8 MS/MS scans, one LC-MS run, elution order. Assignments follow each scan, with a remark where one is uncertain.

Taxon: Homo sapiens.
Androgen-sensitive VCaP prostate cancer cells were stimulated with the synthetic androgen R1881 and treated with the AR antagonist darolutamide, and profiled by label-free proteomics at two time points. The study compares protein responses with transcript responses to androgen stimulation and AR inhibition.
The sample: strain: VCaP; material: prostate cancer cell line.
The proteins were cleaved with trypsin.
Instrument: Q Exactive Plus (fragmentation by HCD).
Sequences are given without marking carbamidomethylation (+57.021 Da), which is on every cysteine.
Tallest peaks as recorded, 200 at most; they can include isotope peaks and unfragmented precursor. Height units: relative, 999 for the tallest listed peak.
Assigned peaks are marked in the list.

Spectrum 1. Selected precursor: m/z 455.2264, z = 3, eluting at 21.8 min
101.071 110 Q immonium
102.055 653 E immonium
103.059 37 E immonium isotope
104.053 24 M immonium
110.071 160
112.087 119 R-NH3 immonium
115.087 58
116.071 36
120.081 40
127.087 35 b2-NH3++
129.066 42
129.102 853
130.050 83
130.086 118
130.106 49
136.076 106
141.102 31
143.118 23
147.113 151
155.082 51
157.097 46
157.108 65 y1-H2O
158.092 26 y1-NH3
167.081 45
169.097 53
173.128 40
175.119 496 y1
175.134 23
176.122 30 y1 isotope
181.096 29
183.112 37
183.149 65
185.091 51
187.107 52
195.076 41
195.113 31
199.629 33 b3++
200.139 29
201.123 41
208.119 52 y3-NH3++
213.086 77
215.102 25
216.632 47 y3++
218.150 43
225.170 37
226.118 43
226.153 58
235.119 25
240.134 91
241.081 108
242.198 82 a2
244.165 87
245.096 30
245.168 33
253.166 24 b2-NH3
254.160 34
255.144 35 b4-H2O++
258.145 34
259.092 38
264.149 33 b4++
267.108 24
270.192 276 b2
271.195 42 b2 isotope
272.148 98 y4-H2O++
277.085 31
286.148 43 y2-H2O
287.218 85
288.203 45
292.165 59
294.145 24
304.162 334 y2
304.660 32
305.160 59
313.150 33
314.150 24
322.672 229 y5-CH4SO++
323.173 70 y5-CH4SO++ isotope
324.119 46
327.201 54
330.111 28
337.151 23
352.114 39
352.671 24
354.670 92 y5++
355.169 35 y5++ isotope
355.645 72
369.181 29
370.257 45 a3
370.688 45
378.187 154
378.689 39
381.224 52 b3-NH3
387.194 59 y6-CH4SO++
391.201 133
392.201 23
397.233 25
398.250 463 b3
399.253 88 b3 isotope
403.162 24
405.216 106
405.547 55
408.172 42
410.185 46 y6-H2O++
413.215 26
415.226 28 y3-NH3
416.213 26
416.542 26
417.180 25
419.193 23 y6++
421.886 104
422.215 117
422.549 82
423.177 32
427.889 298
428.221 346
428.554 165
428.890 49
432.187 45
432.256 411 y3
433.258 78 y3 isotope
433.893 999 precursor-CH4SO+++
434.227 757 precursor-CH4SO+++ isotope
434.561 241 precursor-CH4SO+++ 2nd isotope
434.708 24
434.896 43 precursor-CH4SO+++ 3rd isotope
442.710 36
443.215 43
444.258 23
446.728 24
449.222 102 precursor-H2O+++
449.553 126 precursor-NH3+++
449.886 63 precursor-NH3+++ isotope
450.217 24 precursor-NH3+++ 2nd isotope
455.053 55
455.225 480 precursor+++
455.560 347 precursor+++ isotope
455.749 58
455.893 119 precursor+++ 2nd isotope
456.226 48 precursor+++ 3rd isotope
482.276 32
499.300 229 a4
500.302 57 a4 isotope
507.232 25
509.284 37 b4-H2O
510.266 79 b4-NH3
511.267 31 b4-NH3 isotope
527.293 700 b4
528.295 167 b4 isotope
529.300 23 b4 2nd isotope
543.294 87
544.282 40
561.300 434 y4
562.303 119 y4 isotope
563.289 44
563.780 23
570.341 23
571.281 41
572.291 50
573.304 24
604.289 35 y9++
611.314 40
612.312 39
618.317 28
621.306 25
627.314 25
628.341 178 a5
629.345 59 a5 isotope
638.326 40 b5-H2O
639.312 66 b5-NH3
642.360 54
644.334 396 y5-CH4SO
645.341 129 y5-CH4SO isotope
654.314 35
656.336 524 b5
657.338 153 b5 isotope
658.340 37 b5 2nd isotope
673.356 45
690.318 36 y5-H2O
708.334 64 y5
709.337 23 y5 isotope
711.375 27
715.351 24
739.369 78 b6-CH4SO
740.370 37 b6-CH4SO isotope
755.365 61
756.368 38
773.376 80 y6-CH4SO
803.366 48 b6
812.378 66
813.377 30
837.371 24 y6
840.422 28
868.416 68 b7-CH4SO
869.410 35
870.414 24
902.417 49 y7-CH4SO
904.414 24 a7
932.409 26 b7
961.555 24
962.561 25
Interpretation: RIQEEM[+15.9949]EKER
Conf.: 0.99
Modifications: oxidation on M6
Backbone bonds with an ion: 9 of 9
Observed mass: 1362.657 Da

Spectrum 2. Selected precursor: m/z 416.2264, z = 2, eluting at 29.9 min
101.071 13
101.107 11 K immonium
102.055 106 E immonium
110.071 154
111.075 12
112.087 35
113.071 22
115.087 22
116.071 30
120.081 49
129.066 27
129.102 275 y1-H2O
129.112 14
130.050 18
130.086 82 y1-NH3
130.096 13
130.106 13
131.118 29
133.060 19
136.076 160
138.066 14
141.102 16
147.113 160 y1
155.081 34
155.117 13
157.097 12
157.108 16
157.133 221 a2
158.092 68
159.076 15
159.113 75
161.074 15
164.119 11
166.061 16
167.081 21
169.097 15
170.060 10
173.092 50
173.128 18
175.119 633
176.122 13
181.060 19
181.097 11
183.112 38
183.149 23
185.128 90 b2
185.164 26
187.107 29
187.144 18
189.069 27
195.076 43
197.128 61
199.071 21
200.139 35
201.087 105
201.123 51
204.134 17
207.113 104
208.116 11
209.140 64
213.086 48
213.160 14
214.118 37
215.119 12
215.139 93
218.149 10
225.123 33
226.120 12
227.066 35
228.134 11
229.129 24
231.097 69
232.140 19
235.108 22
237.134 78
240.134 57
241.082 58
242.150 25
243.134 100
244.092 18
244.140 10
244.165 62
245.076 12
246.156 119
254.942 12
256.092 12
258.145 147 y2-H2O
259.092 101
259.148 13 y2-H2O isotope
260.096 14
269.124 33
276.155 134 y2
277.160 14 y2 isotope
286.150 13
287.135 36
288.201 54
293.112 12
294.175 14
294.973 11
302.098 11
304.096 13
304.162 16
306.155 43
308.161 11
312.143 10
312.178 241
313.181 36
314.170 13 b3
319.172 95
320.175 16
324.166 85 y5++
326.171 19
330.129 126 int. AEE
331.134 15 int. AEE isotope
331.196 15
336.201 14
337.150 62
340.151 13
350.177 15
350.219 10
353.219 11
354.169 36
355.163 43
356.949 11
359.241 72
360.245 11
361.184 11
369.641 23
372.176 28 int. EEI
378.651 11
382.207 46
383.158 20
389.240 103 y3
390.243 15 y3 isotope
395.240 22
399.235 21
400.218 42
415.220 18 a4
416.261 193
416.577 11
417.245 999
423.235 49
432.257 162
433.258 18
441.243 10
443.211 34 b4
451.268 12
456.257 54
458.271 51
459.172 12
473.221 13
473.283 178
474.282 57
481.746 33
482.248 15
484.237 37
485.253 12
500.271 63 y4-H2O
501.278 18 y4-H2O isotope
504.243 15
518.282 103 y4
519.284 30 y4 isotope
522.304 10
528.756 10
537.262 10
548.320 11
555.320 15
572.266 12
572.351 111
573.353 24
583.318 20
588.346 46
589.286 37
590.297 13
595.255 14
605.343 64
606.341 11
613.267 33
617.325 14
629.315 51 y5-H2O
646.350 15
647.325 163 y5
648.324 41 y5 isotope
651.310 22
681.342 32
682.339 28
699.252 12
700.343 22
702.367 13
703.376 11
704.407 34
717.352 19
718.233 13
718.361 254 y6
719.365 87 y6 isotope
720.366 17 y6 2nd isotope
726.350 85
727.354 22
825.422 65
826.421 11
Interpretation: LAEEIEK
Conf.: 0.65
Could also be: LAEELEK 0.30
I/L variants: identical fragment masses.
Observed mass: 830.438 Da

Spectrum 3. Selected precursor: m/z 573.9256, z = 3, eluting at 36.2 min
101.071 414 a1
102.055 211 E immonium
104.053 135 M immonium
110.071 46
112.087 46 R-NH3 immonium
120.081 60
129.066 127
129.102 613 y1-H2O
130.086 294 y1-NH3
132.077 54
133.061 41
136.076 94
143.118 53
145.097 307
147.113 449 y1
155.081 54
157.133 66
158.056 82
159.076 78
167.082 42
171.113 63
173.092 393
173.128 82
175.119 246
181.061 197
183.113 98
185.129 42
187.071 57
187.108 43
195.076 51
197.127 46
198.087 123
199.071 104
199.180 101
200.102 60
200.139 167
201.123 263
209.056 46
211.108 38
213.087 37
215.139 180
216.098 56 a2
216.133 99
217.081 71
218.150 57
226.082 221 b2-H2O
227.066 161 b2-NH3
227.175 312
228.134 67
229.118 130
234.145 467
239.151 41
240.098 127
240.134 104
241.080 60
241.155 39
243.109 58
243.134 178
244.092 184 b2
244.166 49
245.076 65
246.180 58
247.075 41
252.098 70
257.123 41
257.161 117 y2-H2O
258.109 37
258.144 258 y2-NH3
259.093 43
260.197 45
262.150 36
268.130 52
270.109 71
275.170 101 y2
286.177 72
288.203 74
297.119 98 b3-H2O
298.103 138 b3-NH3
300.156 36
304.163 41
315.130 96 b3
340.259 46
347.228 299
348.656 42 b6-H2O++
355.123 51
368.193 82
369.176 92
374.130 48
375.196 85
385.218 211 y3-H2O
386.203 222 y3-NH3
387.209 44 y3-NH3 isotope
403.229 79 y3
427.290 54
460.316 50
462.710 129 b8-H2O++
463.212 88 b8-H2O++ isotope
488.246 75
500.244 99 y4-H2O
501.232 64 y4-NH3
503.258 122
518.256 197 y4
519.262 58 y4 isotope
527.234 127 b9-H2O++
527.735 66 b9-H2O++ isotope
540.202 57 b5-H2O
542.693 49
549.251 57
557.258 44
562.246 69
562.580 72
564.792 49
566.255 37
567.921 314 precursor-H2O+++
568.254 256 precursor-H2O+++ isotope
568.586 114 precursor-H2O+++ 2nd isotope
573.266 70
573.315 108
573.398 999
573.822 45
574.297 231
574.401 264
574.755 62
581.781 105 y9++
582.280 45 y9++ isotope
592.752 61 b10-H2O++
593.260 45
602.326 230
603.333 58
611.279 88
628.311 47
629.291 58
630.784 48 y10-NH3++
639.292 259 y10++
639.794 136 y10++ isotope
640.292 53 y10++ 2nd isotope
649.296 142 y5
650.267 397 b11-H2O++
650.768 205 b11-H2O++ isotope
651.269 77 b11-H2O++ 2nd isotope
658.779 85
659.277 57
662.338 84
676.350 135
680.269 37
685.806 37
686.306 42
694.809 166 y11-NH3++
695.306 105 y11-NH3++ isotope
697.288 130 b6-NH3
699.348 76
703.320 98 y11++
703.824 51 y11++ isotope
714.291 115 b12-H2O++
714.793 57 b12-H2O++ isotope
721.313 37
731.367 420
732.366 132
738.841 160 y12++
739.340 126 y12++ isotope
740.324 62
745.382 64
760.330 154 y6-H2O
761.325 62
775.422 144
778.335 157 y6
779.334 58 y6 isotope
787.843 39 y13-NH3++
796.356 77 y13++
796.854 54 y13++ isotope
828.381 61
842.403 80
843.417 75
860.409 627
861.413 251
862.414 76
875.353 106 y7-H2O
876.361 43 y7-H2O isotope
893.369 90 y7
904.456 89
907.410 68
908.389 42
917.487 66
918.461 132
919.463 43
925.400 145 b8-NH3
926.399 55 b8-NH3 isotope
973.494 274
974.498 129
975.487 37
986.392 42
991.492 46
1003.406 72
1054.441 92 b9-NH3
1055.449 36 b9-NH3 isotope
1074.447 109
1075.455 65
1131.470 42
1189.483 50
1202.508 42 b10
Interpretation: QDAQDRLDEMDQQK
Conf.: 0.99
Modifications: none
Backbone bonds with an ion: 12 of 13
Observed mass: 1718.755 Da
Another precursor seems to contribute: NQEILDDTAK, charge 2, m/z 573.79; its peaks: y2 218.150, b2 243.109, y5 549.251, y6 662.338, y7 775.422, y8 904.456

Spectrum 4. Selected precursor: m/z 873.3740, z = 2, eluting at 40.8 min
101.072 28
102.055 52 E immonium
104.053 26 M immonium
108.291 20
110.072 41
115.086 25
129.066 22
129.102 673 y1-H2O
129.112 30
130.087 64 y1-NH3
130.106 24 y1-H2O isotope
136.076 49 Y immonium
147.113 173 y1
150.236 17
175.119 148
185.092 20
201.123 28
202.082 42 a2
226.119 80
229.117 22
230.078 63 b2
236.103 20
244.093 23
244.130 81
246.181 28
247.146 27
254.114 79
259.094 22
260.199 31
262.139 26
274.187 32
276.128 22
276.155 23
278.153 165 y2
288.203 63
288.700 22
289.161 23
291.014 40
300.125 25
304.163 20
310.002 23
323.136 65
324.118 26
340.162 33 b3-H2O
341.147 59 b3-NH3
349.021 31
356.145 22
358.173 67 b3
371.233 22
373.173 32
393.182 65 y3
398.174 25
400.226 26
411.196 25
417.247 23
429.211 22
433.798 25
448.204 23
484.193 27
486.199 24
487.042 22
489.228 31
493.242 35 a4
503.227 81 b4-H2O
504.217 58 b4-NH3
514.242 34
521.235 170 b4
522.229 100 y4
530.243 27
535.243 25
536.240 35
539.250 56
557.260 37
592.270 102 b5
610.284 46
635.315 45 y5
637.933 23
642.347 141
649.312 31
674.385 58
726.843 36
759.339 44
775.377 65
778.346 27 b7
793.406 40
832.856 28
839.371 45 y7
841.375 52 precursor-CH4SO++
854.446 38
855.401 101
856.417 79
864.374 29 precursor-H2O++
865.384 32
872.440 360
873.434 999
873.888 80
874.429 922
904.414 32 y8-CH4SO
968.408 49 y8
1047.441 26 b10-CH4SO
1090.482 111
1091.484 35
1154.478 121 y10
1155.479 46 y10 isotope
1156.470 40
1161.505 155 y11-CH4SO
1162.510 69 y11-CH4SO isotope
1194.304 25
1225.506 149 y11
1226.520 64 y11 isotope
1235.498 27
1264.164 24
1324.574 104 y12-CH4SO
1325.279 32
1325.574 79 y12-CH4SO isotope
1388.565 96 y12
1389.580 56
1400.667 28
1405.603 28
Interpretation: NDKYAGEEGM[+15.9949]IEDMK
Conf.: 0.99
Modifications: oxidation on M10
Backbone bonds with an ion: 11 of 14
Observed mass: 1744.733 Da

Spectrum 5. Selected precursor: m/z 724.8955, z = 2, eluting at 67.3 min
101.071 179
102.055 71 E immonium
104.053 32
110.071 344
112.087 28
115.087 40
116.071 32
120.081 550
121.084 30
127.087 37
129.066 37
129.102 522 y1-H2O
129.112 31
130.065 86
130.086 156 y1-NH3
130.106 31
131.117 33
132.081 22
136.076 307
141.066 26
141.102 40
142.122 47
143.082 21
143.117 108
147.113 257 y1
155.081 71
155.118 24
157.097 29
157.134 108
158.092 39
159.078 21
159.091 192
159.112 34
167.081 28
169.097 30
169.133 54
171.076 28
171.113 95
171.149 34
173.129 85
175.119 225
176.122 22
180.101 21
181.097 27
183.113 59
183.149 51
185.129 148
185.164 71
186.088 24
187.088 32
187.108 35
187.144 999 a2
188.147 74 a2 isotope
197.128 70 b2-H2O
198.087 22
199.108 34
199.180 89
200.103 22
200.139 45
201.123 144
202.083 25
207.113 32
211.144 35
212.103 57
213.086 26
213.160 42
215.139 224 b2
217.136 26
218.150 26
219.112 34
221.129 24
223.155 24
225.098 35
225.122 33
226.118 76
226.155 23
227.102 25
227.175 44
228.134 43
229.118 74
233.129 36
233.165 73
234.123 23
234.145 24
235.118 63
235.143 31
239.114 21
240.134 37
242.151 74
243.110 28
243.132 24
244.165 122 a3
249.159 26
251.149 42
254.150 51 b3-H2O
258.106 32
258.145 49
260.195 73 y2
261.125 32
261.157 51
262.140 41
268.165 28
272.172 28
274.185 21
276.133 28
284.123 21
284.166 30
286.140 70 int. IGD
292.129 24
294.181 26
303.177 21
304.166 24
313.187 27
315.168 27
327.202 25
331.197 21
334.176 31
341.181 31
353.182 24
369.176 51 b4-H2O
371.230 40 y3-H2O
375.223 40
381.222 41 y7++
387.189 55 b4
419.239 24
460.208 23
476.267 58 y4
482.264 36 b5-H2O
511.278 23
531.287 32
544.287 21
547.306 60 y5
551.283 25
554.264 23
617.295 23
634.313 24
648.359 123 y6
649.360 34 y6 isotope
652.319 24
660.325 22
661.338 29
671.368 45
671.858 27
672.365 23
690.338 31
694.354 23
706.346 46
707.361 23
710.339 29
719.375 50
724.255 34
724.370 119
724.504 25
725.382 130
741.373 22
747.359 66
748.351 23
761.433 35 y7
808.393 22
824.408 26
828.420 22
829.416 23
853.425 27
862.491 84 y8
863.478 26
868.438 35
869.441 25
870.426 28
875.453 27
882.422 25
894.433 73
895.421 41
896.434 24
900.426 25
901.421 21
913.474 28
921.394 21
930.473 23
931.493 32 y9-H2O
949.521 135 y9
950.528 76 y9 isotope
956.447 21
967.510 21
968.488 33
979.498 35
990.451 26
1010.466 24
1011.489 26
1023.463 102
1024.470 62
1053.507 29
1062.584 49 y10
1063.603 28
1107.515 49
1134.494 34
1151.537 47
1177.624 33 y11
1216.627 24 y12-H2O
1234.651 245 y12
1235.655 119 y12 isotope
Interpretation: TIGDLSTLTASEIK
Conf.: 0.99
Modifications: none
Backbone bonds with an ion: 11 of 13
Observed mass: 1447.776 Da

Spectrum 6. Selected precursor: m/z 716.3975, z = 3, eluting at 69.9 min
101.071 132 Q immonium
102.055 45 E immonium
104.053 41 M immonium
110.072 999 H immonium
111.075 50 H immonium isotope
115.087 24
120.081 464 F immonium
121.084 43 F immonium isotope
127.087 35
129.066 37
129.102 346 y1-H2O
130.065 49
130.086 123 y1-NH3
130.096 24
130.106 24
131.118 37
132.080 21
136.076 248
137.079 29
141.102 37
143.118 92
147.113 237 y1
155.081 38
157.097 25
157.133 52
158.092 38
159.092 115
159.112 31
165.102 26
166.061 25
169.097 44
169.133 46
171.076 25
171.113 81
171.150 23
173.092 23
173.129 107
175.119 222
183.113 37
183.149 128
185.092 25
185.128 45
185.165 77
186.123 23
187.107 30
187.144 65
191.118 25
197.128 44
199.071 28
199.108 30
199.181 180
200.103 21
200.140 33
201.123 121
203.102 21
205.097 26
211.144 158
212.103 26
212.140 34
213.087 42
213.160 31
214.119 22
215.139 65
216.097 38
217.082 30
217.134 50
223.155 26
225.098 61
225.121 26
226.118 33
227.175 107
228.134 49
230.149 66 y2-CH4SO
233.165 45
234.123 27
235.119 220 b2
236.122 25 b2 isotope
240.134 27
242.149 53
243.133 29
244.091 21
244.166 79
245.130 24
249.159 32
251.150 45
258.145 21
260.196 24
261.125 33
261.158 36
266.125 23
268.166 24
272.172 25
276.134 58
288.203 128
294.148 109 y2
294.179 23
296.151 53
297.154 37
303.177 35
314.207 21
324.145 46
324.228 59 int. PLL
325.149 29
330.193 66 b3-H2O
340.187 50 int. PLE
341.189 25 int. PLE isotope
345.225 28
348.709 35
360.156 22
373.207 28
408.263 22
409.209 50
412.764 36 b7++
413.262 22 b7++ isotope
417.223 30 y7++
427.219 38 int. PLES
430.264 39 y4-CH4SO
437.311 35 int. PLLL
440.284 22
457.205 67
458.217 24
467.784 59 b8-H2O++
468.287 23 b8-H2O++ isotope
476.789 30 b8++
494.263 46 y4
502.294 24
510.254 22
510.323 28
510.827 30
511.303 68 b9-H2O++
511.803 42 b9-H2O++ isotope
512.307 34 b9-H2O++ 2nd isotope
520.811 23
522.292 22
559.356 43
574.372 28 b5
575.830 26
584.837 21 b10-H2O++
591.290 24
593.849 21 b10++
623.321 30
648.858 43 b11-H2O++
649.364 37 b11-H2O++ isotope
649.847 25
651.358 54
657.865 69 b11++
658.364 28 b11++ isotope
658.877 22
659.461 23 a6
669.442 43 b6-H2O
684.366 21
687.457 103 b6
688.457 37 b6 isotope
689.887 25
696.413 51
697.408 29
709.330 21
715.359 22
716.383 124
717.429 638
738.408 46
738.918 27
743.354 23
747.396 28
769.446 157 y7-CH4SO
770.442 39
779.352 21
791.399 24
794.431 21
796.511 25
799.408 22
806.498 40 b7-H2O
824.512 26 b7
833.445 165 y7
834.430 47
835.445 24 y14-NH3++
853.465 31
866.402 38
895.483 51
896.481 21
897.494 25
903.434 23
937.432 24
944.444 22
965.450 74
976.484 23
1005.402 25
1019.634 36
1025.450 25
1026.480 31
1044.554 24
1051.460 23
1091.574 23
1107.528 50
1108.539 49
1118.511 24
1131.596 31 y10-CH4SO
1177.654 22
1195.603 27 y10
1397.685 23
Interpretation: HPLLLLHQSFQPLESIM[+15.9949]K
Conf.: 0.90
Modifications: oxidation on M17
Backbone bonds with an ion: 10 of 17
Observed mass: 2146.171 Da

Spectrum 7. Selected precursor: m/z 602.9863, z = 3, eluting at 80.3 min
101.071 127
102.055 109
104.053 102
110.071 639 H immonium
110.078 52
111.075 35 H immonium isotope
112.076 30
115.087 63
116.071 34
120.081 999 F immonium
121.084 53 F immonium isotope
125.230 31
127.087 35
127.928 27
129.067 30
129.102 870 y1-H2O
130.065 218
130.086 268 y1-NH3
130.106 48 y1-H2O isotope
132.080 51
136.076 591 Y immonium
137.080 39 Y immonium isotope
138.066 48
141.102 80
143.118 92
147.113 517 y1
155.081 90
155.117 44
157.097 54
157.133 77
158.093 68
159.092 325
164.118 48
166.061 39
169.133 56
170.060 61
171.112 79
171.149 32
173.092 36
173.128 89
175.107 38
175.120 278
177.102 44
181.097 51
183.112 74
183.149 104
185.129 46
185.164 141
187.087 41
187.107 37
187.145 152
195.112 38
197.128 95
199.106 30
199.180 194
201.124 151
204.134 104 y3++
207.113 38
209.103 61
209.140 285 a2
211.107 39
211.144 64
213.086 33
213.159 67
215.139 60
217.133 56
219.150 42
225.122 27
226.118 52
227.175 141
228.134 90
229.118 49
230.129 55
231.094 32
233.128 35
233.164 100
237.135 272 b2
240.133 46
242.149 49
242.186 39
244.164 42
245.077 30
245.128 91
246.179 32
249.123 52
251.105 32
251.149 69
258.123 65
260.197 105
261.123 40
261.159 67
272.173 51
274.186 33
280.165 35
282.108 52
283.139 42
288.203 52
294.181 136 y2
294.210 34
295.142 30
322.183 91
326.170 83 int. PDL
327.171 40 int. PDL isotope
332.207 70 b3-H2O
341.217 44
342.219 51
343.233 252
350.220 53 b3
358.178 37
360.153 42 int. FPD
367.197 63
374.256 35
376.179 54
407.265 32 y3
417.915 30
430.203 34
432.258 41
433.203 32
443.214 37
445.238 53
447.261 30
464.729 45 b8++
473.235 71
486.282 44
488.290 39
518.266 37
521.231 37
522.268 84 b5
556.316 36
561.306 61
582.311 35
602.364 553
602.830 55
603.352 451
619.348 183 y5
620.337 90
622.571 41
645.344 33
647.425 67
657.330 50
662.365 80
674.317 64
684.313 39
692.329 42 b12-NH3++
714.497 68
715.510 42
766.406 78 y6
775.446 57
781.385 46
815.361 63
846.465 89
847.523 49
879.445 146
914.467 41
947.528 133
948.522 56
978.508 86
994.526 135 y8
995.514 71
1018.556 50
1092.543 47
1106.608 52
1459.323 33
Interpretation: HVIGDYKDIFPDLFK
Conf.: 0.99
Modifications: none
Backbone bonds with an ion: 10 of 14
Observed mass: 1805.937 Da

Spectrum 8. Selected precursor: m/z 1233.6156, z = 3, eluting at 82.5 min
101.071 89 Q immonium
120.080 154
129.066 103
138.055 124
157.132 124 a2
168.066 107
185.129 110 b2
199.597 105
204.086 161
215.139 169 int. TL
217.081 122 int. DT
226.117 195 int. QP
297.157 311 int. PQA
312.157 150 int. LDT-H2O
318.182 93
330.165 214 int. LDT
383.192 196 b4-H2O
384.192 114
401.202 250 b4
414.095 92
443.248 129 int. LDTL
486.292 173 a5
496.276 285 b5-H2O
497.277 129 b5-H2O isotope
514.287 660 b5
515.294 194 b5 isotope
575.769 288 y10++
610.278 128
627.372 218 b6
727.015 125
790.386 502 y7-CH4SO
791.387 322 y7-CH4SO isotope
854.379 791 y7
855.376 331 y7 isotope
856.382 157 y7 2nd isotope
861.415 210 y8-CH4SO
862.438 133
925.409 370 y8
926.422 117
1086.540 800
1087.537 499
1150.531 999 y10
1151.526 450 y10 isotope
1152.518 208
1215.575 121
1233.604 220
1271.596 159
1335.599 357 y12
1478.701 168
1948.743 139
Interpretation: ALDTLIQSGPALSHLVSQTTAQMGQPQAPM[+15.9949]GSYQR
Conf.: 0.60
Could also be: another sequence or form 0.40
Observed mass: 3697.825 Da